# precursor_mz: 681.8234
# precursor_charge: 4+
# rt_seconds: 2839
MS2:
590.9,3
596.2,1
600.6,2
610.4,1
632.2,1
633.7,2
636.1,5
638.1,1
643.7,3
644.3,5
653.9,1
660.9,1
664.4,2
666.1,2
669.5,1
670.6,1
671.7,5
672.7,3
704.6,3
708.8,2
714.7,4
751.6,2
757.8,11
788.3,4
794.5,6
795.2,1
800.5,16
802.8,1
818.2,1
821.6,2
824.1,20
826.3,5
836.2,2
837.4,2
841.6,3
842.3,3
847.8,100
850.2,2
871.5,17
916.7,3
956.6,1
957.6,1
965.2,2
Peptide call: LAAAQEEIEKSM[Oxidation]STLNEKENEMGR
Est. probability: 75%
Also possible: LAAAQEEIEKSMSTLNEKENEM[Oxidation]GR (20%)
Precursor neutral mass: 2723.264 Da
Fragment ions (first sequence): 704.6 -> y12++, 757.8 -> y19+++, 800.5 -> y20+++, 821.6 -> y14++, 824.1 -> y21+++, 826.3 -> b8+, 847.8 -> y22+++, 871.5 -> y23+++

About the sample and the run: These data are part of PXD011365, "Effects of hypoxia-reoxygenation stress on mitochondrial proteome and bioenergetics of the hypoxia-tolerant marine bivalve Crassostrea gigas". The sample material stems from Magallana gigas. Sample details: material: gill mitochondria. The peptides come from proteins digested with trypsin. Fragmentation technique: CID. Fragments were measured at unit resolution, so match them within 0.5 m/z.